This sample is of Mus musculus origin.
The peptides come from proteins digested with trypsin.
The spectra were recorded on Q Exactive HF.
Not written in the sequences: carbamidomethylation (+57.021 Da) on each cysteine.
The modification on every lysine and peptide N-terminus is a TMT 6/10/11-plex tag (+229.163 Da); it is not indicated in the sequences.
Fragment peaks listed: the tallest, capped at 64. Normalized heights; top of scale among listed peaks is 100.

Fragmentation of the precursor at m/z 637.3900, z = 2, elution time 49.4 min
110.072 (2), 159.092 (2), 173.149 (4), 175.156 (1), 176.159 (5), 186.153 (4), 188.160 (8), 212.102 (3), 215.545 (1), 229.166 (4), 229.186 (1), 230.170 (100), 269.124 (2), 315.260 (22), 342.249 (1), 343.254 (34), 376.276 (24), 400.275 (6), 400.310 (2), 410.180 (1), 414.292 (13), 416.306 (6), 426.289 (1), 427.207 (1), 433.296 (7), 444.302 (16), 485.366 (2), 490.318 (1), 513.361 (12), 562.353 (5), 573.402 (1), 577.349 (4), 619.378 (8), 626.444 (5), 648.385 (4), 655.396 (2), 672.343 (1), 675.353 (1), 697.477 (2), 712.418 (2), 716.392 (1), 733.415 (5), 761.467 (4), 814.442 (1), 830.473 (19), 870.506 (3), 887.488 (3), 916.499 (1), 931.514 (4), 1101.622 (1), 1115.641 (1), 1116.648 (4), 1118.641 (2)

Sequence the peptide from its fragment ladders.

For precursor m/z 637.3900 and charge 2+: neutral mass 1272.765 Da.

y ladder, read from the C-terminal end, beginning with water plus a proton (19.018):
y1 376.276: +357.258 = K(+229.16)
y2 562.353: +186.077 = W
y3 619.378: +57.025 = G
y4 733.415: +114.037 = N
y5 830.473: +97.058 = P
y6 931.514: +101.041 = T
From the last y ion to the whole peptide (MH+): 342.26 = L/I with the terminal +229.16

b series, N-terminal end first, starting from the mass of a proton (1.007):
b1 343.254: +342.247 = L/I with the terminal +229.16
b2 444.302: +101.048 = T
b4 655.396: +211.094 = a gap that may be N + P (this step gives no order)
b5 712.418: +57.022 = G
MH+ minus water minus the last b ion: 543.34 = a gap that may be K(+229.16) + W (this step gives no order)

The matched peptide is LTPNGWK, calculated mass 1272.760 Da. The masses do not tell L from I, so that choice is not read from the ladders.

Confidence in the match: secure, 99%
Identified fragments: [(159.092, "W immonium"), (212.102, "int. PN"), (230.170, "whole tag"), (269.124, "int. PNG"), (315.260, "a1"), (343.254, "b1"), (376.276, "y1"), (416.306, "a2"), (426.289, "b2-H2O"), (444.302, "b2"), (513.361, "a3"), (562.353, "y2"), (619.378, "y3"), (655.396, "b4"), (712.418, "b5"), (716.392, "y4-NH3"), (733.415, "y4"), (830.473, "y5"), (931.514, "y6")]
Probable co-eluting peptide: LAVIASNK (2+), giving b2 414.292, y2 490.318, y3 577.349, b4 626.444, y4 648.385, b5 697.477, y5 761.467